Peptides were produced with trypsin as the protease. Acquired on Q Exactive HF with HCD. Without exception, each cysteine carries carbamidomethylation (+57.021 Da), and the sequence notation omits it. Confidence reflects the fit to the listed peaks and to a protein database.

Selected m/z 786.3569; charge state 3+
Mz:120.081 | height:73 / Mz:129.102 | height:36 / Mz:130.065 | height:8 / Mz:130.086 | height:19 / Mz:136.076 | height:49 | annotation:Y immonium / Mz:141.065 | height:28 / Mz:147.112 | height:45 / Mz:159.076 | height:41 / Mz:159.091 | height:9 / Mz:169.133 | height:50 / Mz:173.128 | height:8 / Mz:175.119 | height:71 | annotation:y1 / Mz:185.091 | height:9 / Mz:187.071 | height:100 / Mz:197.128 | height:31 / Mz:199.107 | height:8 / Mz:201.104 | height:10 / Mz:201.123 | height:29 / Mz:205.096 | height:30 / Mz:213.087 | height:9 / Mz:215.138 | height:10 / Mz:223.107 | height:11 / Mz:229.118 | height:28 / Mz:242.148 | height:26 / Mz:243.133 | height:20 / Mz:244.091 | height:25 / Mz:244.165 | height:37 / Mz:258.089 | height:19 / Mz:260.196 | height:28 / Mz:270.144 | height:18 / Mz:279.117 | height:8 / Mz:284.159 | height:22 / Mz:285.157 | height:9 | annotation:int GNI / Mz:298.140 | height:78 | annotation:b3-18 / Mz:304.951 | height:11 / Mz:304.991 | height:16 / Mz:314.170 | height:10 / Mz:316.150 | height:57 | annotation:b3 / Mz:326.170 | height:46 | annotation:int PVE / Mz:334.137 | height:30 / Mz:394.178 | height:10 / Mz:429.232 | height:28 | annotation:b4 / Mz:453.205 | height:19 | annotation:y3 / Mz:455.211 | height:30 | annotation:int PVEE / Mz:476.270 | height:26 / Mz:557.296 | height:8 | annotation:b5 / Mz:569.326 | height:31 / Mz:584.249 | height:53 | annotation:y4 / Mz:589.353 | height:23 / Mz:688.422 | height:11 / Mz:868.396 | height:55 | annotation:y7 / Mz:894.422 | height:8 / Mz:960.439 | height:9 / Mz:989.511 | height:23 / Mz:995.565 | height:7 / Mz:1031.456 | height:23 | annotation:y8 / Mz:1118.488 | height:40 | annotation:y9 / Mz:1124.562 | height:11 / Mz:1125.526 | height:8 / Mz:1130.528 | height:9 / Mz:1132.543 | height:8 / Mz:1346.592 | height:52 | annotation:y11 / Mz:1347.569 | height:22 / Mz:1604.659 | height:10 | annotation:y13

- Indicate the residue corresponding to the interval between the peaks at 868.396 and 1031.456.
  The difference is 163.060, which corresponds to tyrosine (Y), residue mass 163.063.

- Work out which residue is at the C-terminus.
  Arginine, R.

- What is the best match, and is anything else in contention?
  DSILQPVEEPMSYGNIMYDR
Confidence in the match: good